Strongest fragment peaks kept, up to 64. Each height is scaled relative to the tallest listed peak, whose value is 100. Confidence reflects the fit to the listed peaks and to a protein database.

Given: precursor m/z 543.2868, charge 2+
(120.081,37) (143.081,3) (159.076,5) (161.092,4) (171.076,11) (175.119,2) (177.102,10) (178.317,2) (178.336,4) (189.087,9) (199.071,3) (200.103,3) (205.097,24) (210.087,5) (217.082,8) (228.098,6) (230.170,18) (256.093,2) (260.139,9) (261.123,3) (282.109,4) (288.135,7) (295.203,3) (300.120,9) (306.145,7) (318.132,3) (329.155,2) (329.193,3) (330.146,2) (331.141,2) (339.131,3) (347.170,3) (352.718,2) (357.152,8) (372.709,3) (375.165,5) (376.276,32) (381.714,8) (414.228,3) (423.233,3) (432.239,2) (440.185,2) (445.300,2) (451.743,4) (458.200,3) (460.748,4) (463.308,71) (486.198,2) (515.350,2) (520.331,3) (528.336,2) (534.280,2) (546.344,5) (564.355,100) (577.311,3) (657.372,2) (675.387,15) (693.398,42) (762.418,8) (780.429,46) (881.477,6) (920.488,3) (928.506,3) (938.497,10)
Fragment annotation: 564.355 is y3, 463.308 is y2, 780.429 is y5, 693.398 is y4, 120.081 is imm(F), 376.276 is y1, 205.097 is b2, 230.170 is tag ion, 675.387 is y4-H2O, 171.076 is int TS-H2O, 938.497 is y7, 177.102 is a2, 189.087 is int TS, 300.120 is int TSE-H2O, 381.714 is y5-H2O^2, 762.418 is y5-H2O, 217.082 is int SE, 288.135 is b3-H2O, 306.145 is b3, 881.477 is y6, 159.076 is int GT, 546.344 is y3-H2O, 375.165 is b4-H2O, 161.092 is int TS-CO, 460.748 is y7-H2O^2, 199.071 is int SE-H2O, 318.132 is int TSE, 920.488 is y7-H2O, 432.239 is y6-H2O^2, 445.300 is y2-H2O, 534.280 is p-H2O^2
Assignment: FGTSETSK(tmt)
Est. probability: 99%
Modified residues: a TMT 6/10/11-plex tag on K8 | Elemental formula: C44[13C]4H77N10[15N]O17 | Error: -1.2 ppm | Explained intensity: 83% | Cleavages seen: 7 of 7 | Protein: E3 SUMO-protein ligase RanBP2 (RANBP2, P49792) | Measured neutral mass: 1084.559 Da

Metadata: Biological source: Homo sapiens. Sample conditions: material: cultured cells. Protein digestion was performed with trypsin. The spectra come from Orbitrap Fusion Lumos, and fragmentation was by HCD.